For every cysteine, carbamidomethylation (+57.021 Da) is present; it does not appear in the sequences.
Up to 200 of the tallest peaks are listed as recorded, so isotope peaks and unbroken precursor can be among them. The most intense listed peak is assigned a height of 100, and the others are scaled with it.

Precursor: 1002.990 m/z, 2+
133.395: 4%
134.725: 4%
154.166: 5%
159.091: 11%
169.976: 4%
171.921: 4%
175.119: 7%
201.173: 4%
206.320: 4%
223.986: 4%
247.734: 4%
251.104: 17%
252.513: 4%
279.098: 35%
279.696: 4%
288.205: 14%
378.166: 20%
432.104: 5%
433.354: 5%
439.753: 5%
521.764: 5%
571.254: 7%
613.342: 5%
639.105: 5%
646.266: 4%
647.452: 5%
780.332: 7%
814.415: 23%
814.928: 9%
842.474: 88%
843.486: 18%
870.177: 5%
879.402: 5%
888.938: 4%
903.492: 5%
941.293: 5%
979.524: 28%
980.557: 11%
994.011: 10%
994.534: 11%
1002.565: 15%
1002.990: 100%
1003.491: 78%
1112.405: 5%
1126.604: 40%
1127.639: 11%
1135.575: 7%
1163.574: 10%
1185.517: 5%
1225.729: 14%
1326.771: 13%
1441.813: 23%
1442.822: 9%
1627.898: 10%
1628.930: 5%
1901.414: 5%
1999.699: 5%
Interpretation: DYVWDTVFHPSGAIEIR 0.99
Formula: C93H133N23O27
Intensity explained: 61%
Bonds covered: 8 of 16
Taxon: Homo sapiens
Order taken from the database: D1-Y2, W4-T6, P10-E15
Interpreted peaks:
159.091 imm. W
175.119 y1
251.104 a2
279.098 b2
288.205 y2
378.166 b3
613.342 y11++
780.332 b6
814.415 y14++
842.474 y8
879.402 b7
979.524 y9
1002.990 parent++
1003.491 parent++ 13C
1126.604 y10

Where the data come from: This sample is of Homo sapiens origin. How were the ions fragmented? By HCD.